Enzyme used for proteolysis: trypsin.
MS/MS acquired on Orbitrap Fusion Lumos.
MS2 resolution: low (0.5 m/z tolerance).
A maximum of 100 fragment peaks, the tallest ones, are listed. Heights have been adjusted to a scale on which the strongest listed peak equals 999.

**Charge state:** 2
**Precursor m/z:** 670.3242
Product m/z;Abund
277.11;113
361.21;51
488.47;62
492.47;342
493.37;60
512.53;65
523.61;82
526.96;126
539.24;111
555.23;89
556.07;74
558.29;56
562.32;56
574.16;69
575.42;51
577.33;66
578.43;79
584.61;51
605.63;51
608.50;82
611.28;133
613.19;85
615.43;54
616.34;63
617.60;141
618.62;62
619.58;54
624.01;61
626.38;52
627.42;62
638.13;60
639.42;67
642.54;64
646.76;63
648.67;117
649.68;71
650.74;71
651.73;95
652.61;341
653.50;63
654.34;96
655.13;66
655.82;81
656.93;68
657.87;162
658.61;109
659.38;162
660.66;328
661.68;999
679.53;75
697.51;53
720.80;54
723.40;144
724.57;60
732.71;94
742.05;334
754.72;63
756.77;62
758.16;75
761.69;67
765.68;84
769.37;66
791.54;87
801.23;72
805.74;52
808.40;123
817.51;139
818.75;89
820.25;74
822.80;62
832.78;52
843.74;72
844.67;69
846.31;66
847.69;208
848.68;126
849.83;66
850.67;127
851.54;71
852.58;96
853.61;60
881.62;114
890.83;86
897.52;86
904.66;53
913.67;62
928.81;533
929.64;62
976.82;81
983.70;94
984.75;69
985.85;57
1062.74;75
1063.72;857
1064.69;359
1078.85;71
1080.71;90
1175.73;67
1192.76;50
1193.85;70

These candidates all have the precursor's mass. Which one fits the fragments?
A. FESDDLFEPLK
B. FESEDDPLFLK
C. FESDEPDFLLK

B, which is FESEDDPLFLK.

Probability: 0.99
Assignments: [(493.37, "b4"), (523.61, "y9-H2O 2+"), (608.50, "b5"), (617.60, "y5"), (618.62, "y5 13C"), (661.68, "parent-H2O 2+"), (723.40, "b6"), (724.57, "b6 13C"), (732.71, "y6"), (847.69, "y7"), (848.68, "y7 13C"), (1063.72, "y9"), (1064.69, "y9 13C"), (1080.71, "b9"), (1192.76, "y10")]